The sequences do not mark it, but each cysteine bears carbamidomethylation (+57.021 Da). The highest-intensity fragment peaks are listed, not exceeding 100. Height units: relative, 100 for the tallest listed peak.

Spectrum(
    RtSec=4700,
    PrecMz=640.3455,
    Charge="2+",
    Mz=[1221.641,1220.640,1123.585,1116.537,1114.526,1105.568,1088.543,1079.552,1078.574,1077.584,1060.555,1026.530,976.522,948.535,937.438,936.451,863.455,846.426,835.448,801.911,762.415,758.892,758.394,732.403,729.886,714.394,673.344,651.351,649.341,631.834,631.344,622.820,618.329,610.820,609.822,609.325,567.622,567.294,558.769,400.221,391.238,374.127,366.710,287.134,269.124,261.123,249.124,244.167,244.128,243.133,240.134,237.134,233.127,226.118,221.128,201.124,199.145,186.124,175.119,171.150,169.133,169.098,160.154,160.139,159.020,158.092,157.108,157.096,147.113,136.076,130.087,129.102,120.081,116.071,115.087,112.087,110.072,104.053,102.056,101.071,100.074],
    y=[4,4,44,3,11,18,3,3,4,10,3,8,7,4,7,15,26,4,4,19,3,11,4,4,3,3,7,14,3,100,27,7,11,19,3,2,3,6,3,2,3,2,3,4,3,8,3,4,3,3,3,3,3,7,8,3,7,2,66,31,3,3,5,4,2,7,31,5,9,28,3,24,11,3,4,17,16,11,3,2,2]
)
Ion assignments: 175.119 y1, 649.341 y5, 762.415 y6, 1026.530 y8, 1123.585 y9, 631.344 b5, 732.403 b6, 366.710 b6^2+, 863.455 b7, 976.522 b8, 1105.568 b9, 157.108 y1-18, 158.092 y1-17, 287.134 y2-17, 400.221 y3-17, 237.134 b2-17, 714.394 b6-18, 846.426 b7-17, 1088.543 b9-17, 835.448 a7, 948.535 a8, 631.834 parent-17^2+, 233.127 PY-28 internal, 243.133 IE internal, 261.123 PY internal, 102.056 imm(E), 104.053 imm(M), 112.087 imm(R-17), 136.076 imm(Y)
Peptide: RPYTITMIER
How sure: 99%
Modified residues: none
Chemical formula: C56H94N16O16S
Backbone bonds with an ion: 8 of 9
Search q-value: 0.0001
Precursor neutral mass: 1278.676 Da

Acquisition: The digestion used trypsin. These spectra were measured on Q Exactive.